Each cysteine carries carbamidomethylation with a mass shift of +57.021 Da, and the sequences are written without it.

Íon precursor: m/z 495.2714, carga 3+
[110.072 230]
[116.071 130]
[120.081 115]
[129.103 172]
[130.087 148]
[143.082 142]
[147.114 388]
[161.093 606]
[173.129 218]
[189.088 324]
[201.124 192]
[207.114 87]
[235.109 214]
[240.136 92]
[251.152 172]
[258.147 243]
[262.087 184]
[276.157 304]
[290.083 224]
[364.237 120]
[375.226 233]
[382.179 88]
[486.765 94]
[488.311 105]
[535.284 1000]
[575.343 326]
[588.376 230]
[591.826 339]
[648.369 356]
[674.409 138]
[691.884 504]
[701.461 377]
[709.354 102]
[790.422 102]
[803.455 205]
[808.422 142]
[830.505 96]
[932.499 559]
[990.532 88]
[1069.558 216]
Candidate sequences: {"TSLLHEEVSLVEK": 0.99}
Calculated monoisotopic mass: 1482.7930 Da | Precursor mass error: -0.4 ppm | Matched intensity: 74% | Backbone bonds with an ion: 12 of 12 | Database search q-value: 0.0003 | Taxon: Homo sapiens | Neutral mass: 1482.792 Da | Order taken from the database: none
Peak labels: imm. H at 110.072, y1-H2O at 129.103, y1-NH3 at 130.087, y1 at 147.114, a2 at 161.093, int(SL-CO) at 173.129, b2 at 189.088, int(SL) at 201.124, int(LH) at 251.152, y2-H2O at 258.147, y2 at 276.157, int(LLH) at 364.237, y3 at 375.226, y4 at 488.311, y9²⁺ at 535.284, y5 at 575.343, y10²⁺ at 591.826, y11²⁺ at 648.369, y6 at 674.409, y12²⁺ at 691.884, y7 at 803.455, y8 at 932.499, y9 at 1069.558

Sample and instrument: Source species: Homo sapiens. Conditions of this sample: strain: HepG2; material: cell lysate; extract: biotinylated RNA probe streptavidin pull-down; fraction: gel band 04. Peptides were generated by digestion with trypsin. Acquired on Orbitrap Fusion Lumos.